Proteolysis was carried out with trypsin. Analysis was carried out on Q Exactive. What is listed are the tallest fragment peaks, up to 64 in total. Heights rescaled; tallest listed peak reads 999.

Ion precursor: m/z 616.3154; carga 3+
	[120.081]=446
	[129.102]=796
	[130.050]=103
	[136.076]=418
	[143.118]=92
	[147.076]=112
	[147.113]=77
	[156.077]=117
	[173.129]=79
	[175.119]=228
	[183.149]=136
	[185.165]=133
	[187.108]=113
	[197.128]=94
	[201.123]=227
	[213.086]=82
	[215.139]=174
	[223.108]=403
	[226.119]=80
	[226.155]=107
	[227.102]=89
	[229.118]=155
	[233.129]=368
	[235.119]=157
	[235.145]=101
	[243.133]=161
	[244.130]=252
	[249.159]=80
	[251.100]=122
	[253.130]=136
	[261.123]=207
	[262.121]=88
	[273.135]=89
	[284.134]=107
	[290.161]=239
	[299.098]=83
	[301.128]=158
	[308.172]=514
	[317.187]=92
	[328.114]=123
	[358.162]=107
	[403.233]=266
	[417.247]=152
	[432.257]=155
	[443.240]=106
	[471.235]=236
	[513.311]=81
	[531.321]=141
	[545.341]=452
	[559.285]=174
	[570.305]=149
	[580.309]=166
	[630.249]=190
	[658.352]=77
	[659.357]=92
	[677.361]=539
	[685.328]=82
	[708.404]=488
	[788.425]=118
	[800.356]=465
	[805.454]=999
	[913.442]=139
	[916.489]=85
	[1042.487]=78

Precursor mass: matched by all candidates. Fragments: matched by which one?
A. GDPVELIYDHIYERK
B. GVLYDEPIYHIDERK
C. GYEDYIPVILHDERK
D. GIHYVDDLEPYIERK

D, which is GIHYVDDLEPYIERK.

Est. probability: 99%
Ions assigned:
mz,ion
129.102,y1-H2O
136.076,imm. Y
143.118,a2
147.113,y1
290.161,b3-H2O
308.172,b3
358.162,internal DLE
403.233,y6(2+)
432.257,y3
443.240,a4
471.235,b4
545.341,y4
570.305,b5
685.328,b6
708.404,y5
788.425,y6-NH3
800.356,b7
805.454,y6
913.442,b8
916.489,y7-H2O
1042.487,b9